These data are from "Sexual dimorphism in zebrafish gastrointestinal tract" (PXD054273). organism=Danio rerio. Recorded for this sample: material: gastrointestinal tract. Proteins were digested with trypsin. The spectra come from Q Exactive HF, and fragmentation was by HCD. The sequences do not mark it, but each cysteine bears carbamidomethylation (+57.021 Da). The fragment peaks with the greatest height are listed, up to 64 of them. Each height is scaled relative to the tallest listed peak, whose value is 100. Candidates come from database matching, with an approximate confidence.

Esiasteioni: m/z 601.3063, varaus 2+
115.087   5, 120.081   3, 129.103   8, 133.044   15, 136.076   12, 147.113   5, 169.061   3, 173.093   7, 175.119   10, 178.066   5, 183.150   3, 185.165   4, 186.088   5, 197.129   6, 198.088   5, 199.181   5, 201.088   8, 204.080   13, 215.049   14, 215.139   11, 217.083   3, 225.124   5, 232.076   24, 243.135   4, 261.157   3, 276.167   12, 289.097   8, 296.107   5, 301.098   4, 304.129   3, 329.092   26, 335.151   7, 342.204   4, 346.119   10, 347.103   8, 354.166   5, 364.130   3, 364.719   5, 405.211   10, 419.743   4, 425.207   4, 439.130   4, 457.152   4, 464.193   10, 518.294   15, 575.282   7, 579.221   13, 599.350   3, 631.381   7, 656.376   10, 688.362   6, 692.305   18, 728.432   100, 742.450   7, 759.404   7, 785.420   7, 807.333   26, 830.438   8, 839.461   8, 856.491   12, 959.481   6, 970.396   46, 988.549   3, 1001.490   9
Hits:
1. ELEAAIDQANK	high, 90%
PTMs: none; Mass error: -0.5 ppm; Explained intensity: 13%; Bonds covered: 7 of 10; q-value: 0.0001; Organism: Danio rerio; Precursor neutral mass: 1200.598 Da
Marked peaks: 129.103 is y1-H2O | 147.113 is y1 | 215.139 is a2 | 225.124 is b2-H2O | 243.135 is b2 | 261.157 is y2 | 354.166 is b3-H2O | 425.207 is b4-H2O | 575.282 is y5 | 688.362 is y6 | 759.404 is y7 | 830.438 is y8 | 959.481 is y9
Apparently also in the isolation window: ACYDIDECR [z=2] - 175.119 is y1 | 232.076 is b2 | 335.151 is y2 | 464.193 is y3 | 579.221 is y4 | 692.305 is y5 | 807.333 is y6 | 970.396 is y7